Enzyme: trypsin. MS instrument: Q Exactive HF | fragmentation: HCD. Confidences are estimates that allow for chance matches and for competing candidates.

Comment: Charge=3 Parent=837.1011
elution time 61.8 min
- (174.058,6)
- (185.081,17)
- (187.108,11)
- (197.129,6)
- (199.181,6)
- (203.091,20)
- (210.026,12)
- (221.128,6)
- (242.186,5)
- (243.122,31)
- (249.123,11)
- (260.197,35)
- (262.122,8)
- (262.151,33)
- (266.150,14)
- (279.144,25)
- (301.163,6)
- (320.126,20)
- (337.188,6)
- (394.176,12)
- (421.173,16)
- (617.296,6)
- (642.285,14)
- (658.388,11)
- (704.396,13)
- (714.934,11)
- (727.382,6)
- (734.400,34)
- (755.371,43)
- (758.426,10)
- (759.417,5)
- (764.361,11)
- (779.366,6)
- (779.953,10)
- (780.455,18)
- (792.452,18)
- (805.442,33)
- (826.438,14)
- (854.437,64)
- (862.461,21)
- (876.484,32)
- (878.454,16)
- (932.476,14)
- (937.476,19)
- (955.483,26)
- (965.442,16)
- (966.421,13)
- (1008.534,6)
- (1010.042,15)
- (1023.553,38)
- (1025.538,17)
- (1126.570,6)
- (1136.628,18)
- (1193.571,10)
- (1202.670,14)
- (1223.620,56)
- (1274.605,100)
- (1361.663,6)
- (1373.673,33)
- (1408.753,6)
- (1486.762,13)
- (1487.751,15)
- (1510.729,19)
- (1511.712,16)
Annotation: 260.197: y2 +LK, 704.396: y6, 805.442: y7 +T, 876.484: y8 +A, 1023.553: y9 +F, 1136.628: y10 +L, 642.285: b6, 755.371: b7 +L, 854.437: b8 +V, 955.483: b9 +T, 1274.605: b12 +FGD, 1373.673: b13 +V, 1486.762: b14 +L, 242.186: y2-H2O, 262.122: b5-H2O²⁺, 937.476: b9-H2O, 826.438: a8, 221.128: internal TF-CO, 249.123: internal TF, 320.126: internal FGD, 421.173: internal TFGD
Proposed peptide: [-17.0265]-QTDRGTLVTFGDVLFATNKSDLK [99%]
Modified residues: cyclisation to pyroglutamate on the N-terminus
Elemental formula: C111H177N29O37
Monoisotopic mass: 2508.2860 Da
Precursor error: -1.8 ppm
Measured neutral mass: 2508.281 Da
Residues the ladder does not order: Q1-T6, F10-D12, N18-D21, L22-K23